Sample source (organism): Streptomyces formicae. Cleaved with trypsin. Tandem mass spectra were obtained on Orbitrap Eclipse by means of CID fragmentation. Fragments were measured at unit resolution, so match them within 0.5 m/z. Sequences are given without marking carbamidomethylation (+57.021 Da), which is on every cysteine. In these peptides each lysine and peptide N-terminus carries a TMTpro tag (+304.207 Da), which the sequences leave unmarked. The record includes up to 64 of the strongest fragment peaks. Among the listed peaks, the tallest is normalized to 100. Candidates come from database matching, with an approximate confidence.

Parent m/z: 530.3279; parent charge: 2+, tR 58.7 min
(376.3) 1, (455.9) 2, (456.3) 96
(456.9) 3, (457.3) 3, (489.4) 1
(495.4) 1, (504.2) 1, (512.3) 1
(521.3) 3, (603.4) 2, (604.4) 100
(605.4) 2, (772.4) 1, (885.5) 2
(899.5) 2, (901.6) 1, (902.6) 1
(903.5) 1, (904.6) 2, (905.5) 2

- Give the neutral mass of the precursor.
  Evaluating 2 × (m/z − 1.00728) gives 1058.641 Da.

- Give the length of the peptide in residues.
  Residues: 7.

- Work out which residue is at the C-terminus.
  Arginine (R).

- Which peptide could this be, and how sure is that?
  ALDPALR [probable, 95%]

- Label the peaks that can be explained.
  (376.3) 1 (n/a), (455.9) 2 (n/a), (456.3) 96 (y4)
(456.9) 3 (n/a), (457.3) 3 (n/a), (489.4) 1 (n/a)
(495.4) 1 (n/a), (504.2) 1 (n/a), (512.3) 1 (n/a)
(521.3) 3 (p-H2O^2+), (603.4) 2 (n/a), (604.4) 100 (b3)
(605.4) 2 (b3 isotope), (772.4) 1 (n/a), (885.5) 2 (b6)
(899.5) 2 (n/a), (901.6) 1 (n/a), (902.6) 1 (n/a)
(903.5) 1 (n/a), (904.6) 2 (n/a), (905.5) 2 (n/a)

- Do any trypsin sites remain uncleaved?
  None present.